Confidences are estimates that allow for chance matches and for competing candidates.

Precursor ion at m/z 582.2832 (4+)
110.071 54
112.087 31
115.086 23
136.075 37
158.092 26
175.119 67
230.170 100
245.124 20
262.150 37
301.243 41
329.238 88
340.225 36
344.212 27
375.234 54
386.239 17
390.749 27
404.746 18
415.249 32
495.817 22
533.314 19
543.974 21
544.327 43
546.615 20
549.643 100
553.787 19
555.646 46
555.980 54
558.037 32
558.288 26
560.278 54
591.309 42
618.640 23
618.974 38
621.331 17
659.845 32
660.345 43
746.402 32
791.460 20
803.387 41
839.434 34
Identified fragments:
m/z 175.119: y1
m/z 262.150: y2
m/z 375.234: y3
m/z 591.309: y5
m/z 803.387: y7
m/z 344.212: b1
m/z 415.249: b2
m/z 158.092: y1-NH3
m/z 245.124: y2-NH3
m/z 621.331: b4-H3PO4
m/z 110.071: imm. H
m/z 112.087: imm. R-NH3
m/z 136.075: imm. Y
m/z 230.170: tag ion
ID: (+229.16)-NAHS(+79.97)RLESYRPDTDLSR, probability 60%; alternatively (+229.16)-NAHSRLES(+79.97)YRPDTDLSR, probability 30%; alternatively (+229.16)-NAHSRLESY(+79.97)RPDTDLSR, probability 5%
From protein: Cyclin-Y (CCNY, Q8ND76); Location: 18-34; Taxon: Homo sapiens; Measured neutral mass: 2325.104 Da

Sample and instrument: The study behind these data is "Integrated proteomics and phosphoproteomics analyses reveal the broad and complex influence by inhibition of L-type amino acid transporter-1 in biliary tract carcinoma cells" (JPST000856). The sample under study is from Homo sapiens. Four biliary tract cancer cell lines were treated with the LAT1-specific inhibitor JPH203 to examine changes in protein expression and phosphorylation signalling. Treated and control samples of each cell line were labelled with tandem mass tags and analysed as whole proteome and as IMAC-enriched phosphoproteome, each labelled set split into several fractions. The sample: strain: HuCCT1; material: biliary tract cancer cells; extract: IMAC phosphopeptide enrichment. enzyme=trypsin. MS/MS acquired on Q Exactive.